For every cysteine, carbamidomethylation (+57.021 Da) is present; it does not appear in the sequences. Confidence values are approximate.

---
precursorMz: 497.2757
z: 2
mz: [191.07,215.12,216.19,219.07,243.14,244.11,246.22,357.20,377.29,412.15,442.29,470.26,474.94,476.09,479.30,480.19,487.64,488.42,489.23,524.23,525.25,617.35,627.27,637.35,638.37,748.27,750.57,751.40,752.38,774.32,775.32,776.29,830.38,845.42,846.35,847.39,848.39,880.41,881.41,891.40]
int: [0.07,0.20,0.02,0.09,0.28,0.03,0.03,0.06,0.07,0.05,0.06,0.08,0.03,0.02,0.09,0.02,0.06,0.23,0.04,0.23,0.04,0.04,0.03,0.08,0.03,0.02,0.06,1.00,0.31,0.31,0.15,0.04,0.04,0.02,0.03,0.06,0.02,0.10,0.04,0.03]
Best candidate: LENIFMVK (prob. 99%)
Modified residues: none; Formula: C46H76N10O12S; Precursor error: +0.4 ppm; Matched intensity: 71%; Bond coverage: 7 of 7; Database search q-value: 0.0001; Measured neutral mass: 992.537 Da; Stretches of unproven order: none
Explained peaks: y2 = 246.22 | y3 = 377.29 | y4 = 524.23 | y5 = 637.35 | y6 = 751.40 | y7 = 880.41 | b2 = 243.14 | b3 = 357.20 | b4 = 470.26 | b5 = 617.35 | b6 = 748.27 | b7 = 847.39 | b7-NH3 = 830.38 | a2 = 215.12 | a4 = 442.29 | prec-H2O(2+) = 488.42 | y4 iso1 = 525.25 | y5 iso1 = 638.37 | y6 iso1 = 752.38 | b7 iso1 = 848.39 | y7 iso1 = 881.41

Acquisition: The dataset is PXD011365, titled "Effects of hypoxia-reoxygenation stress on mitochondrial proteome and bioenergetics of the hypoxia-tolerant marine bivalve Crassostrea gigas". The sample was prepared from Magallana gigas. Experimental condition: material: gill mitochondria; extract: phosphoprotein-enriched mitochondrial proteins. Protease for the digest: trypsin. Fragment tolerance: 0.5 m/z.